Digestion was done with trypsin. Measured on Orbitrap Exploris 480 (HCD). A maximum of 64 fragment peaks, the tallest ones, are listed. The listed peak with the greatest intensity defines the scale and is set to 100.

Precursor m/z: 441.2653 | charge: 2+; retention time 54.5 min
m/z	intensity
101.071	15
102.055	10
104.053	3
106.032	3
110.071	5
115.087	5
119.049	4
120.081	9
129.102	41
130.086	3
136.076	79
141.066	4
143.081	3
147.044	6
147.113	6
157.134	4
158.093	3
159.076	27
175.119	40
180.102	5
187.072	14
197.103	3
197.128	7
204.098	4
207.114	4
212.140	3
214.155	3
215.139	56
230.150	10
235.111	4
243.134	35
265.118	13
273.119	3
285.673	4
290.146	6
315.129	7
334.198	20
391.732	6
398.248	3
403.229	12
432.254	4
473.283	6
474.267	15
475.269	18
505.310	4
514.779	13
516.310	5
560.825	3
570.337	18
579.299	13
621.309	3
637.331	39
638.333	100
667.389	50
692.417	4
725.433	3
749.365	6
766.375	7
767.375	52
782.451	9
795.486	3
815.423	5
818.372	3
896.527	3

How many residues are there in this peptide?
9 residues long.

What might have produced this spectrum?
TLPPGALGR [very likely]

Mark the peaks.
158.093 y(1)-NH3; 175.119 y(1); 197.128 b(2)-H2O; 215.139 b(2); 285.673 y(6)++; 334.198 y(7)++; 398.248 y(4)-H2O; 432.254 precursor-H2O++; 473.283 y(5); 570.337 y(6); 667.389 y(7)

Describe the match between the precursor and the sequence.
m/z calculated: 441.2638. Resulting error: +3.4 ppm.

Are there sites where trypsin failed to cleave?
None.

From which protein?
ABC transporter domain-containing protein (TthHB5018_c25510, A0A7R7THK2, Thermus thermophilus), residues 228 to 236.

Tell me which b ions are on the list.
b2.